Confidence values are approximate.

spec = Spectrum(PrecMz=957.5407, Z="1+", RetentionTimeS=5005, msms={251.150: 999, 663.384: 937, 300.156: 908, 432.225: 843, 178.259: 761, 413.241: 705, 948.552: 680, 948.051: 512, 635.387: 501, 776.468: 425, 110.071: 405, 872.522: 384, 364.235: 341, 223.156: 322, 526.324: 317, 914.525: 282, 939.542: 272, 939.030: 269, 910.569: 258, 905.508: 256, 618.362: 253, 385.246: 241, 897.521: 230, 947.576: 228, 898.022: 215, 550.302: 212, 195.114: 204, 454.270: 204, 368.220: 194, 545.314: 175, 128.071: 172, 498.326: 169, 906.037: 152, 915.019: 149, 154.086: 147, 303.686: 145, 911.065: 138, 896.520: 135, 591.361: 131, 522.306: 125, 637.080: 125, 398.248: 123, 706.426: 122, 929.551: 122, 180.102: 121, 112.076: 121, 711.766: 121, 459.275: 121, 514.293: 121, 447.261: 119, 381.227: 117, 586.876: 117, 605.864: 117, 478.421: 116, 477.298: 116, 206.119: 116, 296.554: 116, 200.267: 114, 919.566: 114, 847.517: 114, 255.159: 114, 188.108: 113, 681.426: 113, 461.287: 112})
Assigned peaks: 432.225: y3 | 545.314: y4 | 300.156: b3 | 413.241: b4 | 526.324: b5 | 663.384: b6 | 776.468: b7 | 385.246: a4 | 635.387: a6 | 364.235: int(ILH) | 110.071: imm. H
Sequence: GEIILHLY (high)
Formula: C46H72N10O12
Share of listed intensity explained: 34%
Organism: Homo sapiens
Observed mass: 956.533 Da
Stretches of unproven order: G1-I3

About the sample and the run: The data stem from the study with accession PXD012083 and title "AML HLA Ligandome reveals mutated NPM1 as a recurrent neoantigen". Species of origin: Homo sapiens. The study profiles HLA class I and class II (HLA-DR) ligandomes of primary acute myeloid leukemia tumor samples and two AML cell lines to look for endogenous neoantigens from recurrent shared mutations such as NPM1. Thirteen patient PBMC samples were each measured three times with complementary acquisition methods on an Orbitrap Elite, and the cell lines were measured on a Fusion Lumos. Experimental condition: clinical group: acute myeloid leukemia; extract: HLA-bound peptides (immunoprecipitation). No protease was used to prepare these peptides. Precursor fragmentation: HCD.